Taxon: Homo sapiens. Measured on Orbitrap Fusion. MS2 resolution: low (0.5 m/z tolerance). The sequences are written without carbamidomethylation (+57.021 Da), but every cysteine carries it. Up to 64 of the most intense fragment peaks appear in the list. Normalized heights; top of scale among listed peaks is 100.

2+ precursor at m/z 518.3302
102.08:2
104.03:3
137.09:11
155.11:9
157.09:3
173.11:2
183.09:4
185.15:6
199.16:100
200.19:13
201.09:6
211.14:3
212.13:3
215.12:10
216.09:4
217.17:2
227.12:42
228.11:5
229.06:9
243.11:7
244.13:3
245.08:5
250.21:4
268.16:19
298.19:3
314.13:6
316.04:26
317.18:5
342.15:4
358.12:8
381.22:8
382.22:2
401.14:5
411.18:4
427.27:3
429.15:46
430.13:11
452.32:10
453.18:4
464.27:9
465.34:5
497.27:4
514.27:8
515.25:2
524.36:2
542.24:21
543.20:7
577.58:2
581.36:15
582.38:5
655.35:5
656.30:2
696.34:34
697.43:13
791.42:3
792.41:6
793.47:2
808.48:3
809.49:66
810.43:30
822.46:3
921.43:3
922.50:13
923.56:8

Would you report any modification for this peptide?
Yes, the following: a heavy SILAC label on K9.

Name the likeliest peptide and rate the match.
LLIDEAILK(+8)
Confidence: confident, 99%

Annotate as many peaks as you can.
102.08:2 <?>
104.03:3 <?>
137.09:11 <y(1)-18>
155.11:9 <y(1)>
157.09:3 <?>
173.11:2 <?>
183.09:4 <?>
185.15:6 <?>
199.16:100 <a(2)>
200.19:13 <?>
201.09:6 <?>
211.14:3 <?>
212.13:3 <?>
215.12:10 <?>
216.09:4 <?>
217.17:2 <?>
227.12:42 <b(2)>
228.11:5 <?>
229.06:9 <?>
243.11:7 <?>
244.13:3 <?>
245.08:5 <?>
250.21:4 <y(2)-18>
268.16:19 <y(2)>
298.19:3 <?>
314.13:6 <?>
316.04:26 <?>
317.18:5 <?>
342.15:4 <?>
358.12:8 <?>
381.22:8 <y(3)>
382.22:2 <y(3) 13C>
401.14:5 <?>
411.18:4 <?>
427.27:3 <a(4)>
429.15:46 <?>
430.13:11 <?>
452.32:10 <y(4)>
453.18:4 <y(4) 13C>
464.27:9 <?>
465.34:5 <?>
497.27:4 <?>
514.27:8 <?>
515.25:2 <?>
524.36:2 <?>
542.24:21 <?>
543.20:7 <?>
577.58:2 <?>
581.36:15 <y(5)>
582.38:5 <y(5) 13C>
655.35:5 <b(6)>
656.30:2 <b(6) 13C>
696.34:34 <y(6)>
697.43:13 <y(6) 13C>
791.42:3 <y(7)-18>
792.41:6 <y(7)-17>
793.47:2 <y(7)-17 13C>
808.48:3 <?>
809.49:66 <y(7)>
810.43:30 <y(7) 13C>
822.46:3 <?>
921.43:3 <?>
922.50:13 <y(8)>
923.56:8 <y(8) 13C>